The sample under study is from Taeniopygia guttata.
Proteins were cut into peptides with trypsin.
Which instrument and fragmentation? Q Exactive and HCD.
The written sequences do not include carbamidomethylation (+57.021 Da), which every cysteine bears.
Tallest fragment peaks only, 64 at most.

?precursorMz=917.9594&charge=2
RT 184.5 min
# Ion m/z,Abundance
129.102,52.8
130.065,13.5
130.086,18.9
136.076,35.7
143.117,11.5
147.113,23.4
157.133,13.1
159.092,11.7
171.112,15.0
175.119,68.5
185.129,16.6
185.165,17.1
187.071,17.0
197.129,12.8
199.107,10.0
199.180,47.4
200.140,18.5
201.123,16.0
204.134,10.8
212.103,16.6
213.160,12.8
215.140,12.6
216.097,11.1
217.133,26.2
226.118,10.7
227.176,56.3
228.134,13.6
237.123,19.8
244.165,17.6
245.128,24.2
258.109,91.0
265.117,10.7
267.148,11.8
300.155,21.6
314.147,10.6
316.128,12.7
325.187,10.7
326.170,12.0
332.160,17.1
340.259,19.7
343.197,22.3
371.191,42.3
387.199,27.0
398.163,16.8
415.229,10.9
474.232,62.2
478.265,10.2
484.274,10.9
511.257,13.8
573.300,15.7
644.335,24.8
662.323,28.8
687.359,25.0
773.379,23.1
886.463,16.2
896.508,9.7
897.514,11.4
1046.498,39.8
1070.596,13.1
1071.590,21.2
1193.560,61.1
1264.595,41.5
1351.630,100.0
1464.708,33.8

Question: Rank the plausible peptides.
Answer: ADALLSAFCLEAVSPDR
How sure: 90%

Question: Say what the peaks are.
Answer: 1351.63 [y12], 258.11 [b3], 175.12 [y1], 474.23 [y4], 1193.56 [y10], 227.18 [internal LL], 199.18 [internal LL-CO], 371.19 [b4], 1264.60 [y11], 1046.50 [y9], 1464.71 [y13], 387.20 [y3], 644.34 [y6], 773.38 [y7], 343.20 [a4], 300.16 [internal DAL], 187.07 [b2], 185.13 [internal AL], 886.46 [y8], 201.12 [internal LS], 573.30 [y5], 171.11 [internal AV], 157.13 [internal AL-CO], 143.12 [internal AV-CO], 484.27 [b5]

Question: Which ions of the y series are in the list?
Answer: y1, y3, y4, y5, y6, y7, y8, y9, y10, y11, y12 and y13.

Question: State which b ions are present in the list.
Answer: b2, b3, b4 and b5.

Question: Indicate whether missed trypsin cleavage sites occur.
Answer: The peptide contains none.

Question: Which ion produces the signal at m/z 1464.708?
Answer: That's y13 at m/z 1464.708, in other words the last 13 residues (LSAFCLEAVSPDR), charge 1+.